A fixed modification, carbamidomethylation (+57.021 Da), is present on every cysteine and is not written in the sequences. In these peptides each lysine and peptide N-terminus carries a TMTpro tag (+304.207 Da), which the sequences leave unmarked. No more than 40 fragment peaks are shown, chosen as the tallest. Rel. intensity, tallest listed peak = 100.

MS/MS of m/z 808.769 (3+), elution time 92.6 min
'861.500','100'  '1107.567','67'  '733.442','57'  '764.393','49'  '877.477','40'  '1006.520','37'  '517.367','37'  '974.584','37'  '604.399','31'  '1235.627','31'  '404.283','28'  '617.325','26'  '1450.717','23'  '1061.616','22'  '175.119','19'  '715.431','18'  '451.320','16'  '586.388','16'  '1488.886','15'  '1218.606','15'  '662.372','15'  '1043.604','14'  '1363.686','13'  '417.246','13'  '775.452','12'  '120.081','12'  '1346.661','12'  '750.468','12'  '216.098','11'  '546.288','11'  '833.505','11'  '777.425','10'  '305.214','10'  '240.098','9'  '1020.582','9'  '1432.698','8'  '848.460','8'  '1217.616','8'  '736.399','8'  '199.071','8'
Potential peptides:
1) VLSEQLSQQTELFAEIER - confident
Molecular formula: C100[13C]7H175N25[15N]2O36
Theoretical neutral mass: 2423.2869 Da
Intensity explained: 87%
Backbone bonds with an ion: 16 of 17
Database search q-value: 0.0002
Neutral mass: 2423.285 Da
Peak annotations: [(861.500, "b5"), (1107.567, "y9"), (733.442, "b4"), (764.393, "y6"), (877.477, "y7"), (1006.520, "y8"), (517.367, "b2"), (974.584, "b6"), (604.399, "b3"), (1235.627, "y10"), (404.283, "b1"), (617.325, "y5"), (1450.717, "y12"), (1061.616, "b7"), (175.119, "y1"), (715.431, "b4-H2O"), (586.388, "b3-H2O"), (1218.606, "y10-NH3"), (1043.604, "b7-H2O"), (1363.686, "y11"), (417.246, "y3"), (120.081, "immonium F"), (1346.661, "y11-NH3"), (216.098, "internal SQ"), (546.288, "y4"), (833.505, "a5"), (305.214, "tag ion"), (1432.698, "y12-H2O"), (1217.616, "y10-H2O")]

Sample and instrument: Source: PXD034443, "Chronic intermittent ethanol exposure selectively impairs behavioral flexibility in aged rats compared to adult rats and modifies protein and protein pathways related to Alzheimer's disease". Taxon: Rattus norvegicus. Recorded for this sample: material: hippocampus; time: aged (70 weeks old at start); tmt mix: ethanol gavage and water gavage rats; fraction: 21. Digestion enzyme: trypsin. Note that the instrument was Q Exactive HF.